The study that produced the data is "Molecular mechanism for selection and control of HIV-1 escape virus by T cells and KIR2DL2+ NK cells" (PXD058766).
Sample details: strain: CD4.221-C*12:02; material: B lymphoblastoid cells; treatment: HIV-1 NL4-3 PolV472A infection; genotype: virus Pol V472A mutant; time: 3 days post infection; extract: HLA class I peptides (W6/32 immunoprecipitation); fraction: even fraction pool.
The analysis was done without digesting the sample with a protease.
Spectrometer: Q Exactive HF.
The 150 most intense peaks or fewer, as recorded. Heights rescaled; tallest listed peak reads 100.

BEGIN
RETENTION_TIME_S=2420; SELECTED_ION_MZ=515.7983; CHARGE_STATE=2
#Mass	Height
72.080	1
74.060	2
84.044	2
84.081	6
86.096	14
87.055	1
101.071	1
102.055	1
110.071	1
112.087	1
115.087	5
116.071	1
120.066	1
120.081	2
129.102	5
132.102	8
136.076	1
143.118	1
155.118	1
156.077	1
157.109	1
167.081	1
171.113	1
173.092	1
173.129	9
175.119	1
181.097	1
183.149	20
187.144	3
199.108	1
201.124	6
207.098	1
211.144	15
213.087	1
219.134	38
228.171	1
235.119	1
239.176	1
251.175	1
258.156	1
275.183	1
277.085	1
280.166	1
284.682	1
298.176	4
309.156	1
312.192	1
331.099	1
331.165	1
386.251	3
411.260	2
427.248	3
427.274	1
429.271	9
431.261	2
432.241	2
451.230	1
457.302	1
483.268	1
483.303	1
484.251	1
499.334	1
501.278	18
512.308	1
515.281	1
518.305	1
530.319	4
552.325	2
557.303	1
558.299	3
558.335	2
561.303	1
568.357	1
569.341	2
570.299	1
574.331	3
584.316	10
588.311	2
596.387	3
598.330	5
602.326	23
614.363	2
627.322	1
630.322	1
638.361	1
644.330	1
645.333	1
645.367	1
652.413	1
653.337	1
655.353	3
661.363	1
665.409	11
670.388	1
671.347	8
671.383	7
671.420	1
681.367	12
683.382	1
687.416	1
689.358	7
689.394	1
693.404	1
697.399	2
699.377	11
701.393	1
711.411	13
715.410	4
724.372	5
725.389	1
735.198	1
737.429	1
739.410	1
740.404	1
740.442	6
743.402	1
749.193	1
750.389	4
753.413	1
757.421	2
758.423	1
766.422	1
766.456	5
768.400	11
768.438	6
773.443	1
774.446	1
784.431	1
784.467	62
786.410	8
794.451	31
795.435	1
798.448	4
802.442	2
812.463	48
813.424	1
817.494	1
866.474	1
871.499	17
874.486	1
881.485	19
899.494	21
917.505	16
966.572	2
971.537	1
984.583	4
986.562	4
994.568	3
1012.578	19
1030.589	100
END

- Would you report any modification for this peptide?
  No modification to report.

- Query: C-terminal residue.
  The residue is leucine or isoleucine (L/I).

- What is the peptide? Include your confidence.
  RTKDTPLSL
ID confidence: very strong
Close rivals: none close

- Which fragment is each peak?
  imm. T: 74.060
imm. K-NH3: 84.081
imm. L/I: 86.096
imm. R-NH3: 112.087
y1: 132.102
y2-H2O: 201.124
y2: 219.134
b2: 258.156
internal-PLS-H2O: 280.166
internal-PLS: 298.176
internal-TPL: 312.192
b3: 386.251
y4-H2O: 411.260
y4: 429.271
b4-H2O: 483.268
b4-NH3: 484.251
b4: 501.278
y5-H2O: 512.308
y5: 530.319
a5: 574.331
b5-H2O: 584.316
b5: 602.326
a6: 671.383
b6-H2O: 681.367
b6: 699.377
y7: 773.443
y7 isotope: 774.446
a7: 784.467
b7-H2O: 794.451
b7-NH3: 795.435
b7: 812.463
a8: 871.499
y8: 874.486
b8-H2O: 881.485
b8: 899.494
parent: 1030.589

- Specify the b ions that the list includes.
  b2, b3, b4, b5, b6, b7 and b8.

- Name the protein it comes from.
  Ankyrin repeat and KH domain-containing protein 1 (ANKHD1, Q8IWZ3, Homo sapiens), residues 1120 to 1128 (shared; other genes: 1).

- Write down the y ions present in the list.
  y1, y2, y4, y5, y7 and y8.

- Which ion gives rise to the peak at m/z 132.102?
  m/z 132.102 is y1: the last residue (L), charge 1+.